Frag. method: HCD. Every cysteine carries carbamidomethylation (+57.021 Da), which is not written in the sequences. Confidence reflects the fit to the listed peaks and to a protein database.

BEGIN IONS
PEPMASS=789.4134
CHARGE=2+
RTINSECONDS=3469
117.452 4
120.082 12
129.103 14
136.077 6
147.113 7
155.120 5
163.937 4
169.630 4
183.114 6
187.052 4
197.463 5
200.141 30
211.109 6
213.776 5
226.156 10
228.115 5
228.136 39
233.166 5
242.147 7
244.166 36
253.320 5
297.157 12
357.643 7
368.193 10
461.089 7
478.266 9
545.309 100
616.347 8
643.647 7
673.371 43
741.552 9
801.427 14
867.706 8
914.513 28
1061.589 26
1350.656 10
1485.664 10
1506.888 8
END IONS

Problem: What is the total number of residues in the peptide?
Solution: It has 15 residues.

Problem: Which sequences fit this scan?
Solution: NLSAMFLQGAPGFPK 0.99

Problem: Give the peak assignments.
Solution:
F immonium: 120.082
y1-H2O+: 129.103
y1+: 147.113
a2+: 200.141
b2-NH3+: 211.109
y2-H2O+: 226.156
b2+: 228.136
y2+: 244.166
b3-H2O+: 297.157
b4-H2O+: 368.193
y5+: 545.309
y6+: 616.347
y7+: 673.371
y8+: 801.427
y9+: 914.513
y10+: 1061.589

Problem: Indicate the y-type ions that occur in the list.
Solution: y1, y2, y5, y6, y7, y8, y9 and y10.

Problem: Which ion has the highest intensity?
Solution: Ion: y5+. m/z: 545.309. Corresponds to the last 5 residues (PGFPK), charge 1+.

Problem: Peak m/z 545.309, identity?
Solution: The signal at m/z 545.309 is annotated y5+: the last 5 residues (PGFPK), charge 1+.